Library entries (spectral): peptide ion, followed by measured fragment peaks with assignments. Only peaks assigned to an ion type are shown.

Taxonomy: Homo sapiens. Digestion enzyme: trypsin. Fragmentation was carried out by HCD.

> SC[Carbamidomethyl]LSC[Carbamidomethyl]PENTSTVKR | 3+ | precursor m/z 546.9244
133.043=300 = imm C(cam)
175.119=120 = y1
199.109=88 = PE-CO internal
220.075=463 = a2
227.104=99 = PE internal
230.061=42 = b2-H2O
246.126=120 = C[Carbamidomethyl]L-CO internal
248.070=999 = b2
274.123=32 = C[Carbamidomethyl]L internal
303.216=47 = y2
343.143=180 = b3-H2O
361.153=170 = b3
387.137=52 = C[Carbamidomethyl]PE internal
448.187=29 = b4
507.279=92 = y9-H2O²⁺
507.765=129 = y9-NH3²⁺
516.277=774 = y9²⁺
590.361=209 = y5
596.292=362 = y10²⁺
608.224=38 = b5
639.810=221 = y11²⁺
691.410=159 = y6
696.357=157 = y12²⁺
805.451=333 = y7
934.507=130 = y8
Reliability: firm, 99%

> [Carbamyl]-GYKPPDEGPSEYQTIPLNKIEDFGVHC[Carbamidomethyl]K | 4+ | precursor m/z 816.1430
120.081=464 = imm F
129.102=959 = y1-H2O
136.076=580 = imm Y
147.113=168 = y1
185.092=105 = PS internal
243.145=136 = NK internal
292.129=142 = YQ internal
292.165=136 = YK internal
307.144=202 = y2
325.187=244 = PLN internal
375.166=123 = b3-NH3
392.146=195 = EDF internal
439.182=111 = PPDE internal
444.202=316 = y3
453.282=224 = PLNK internal
496.204=120 = PPDEG internal
519.600=91 = y13³⁺
701.327=150 = b6
747.361=270 = y6
770.386=93 = y13-NH3²⁺
778.898=999 = y13²⁺
830.368=127 = b7
835.440=130 = y14²⁺
862.385=146 = y7
885.966=101 = y15²⁺
887.386=278 = b8
941.480=104 = y16-NH3²⁺
973.410=105 = y8-H2O
991.426=344 = y8
1053.465=97 = b10-H2O
1104.510=368 = y9
1183.489=129 = b11-NH3
1200.518=235 = b11
1346.645=103 = y11
1556.790=395 = y13
Reliability: firm, 99%

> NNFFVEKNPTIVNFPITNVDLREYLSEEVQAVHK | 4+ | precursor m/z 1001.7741
284.172=104 = y2
359.135=28 = b3-NH3
361.187=27 = VNF internal
376.162=217 = b3
454.279=25 = y4
523.230=68 = b4
525.304=30 = PTIVN internal
582.336=25 = y5
587.288=128 = b10-H2O²⁺
596.294=58 = b10²⁺
622.298=54 = b5
640.331=33 = PITNVD internal
643.831=109 = b11-H2O²⁺
652.836=51 = b11²⁺
681.406=27 = y6
693.863=25 = b12-NH3²⁺
702.370=41 = b12²⁺
759.393=44 = b13²⁺
780.746=154 = y20³⁺
810.450=26 = y7
824.419=31 = b14-NH3²⁺
829.769=50 = y21³⁺
832.927=143 = b14²⁺
850.954=80 = y14²⁺
879.438=29 = b7
908.473=27 = y15²⁺
976.458=30 = b8-NH3
993.482=113 = b8
1015.024=53 = y17²⁺
1026.524=48 = y9
1065.548=140 = y18²⁺
1122.090=74 = y19²⁺
1161.616=89 = y20-H2O²⁺
1170.615=999 = y20²⁺
1173.568=44 = b10-H2O
1191.581=67 = b10
1210.308=30 = y31³⁺
1244.150=167 = y21²⁺
1259.334=24 = y32³⁺
1287.648=29 = b11-NH3
1292.663=46 = y22-NH3²⁺
1301.171=240 = y22²⁺
1304.666=88 = b11
1342.194=41 = y23-NH3²⁺
1350.706=135 = y23²⁺
1403.735=42 = b12
1407.248=40 = y24²⁺
1506.299=31 = y26²⁺
1517.779=31 = b13
1664.846=43 = b14
1700.899=26 = y14
Reliability: firm, 99%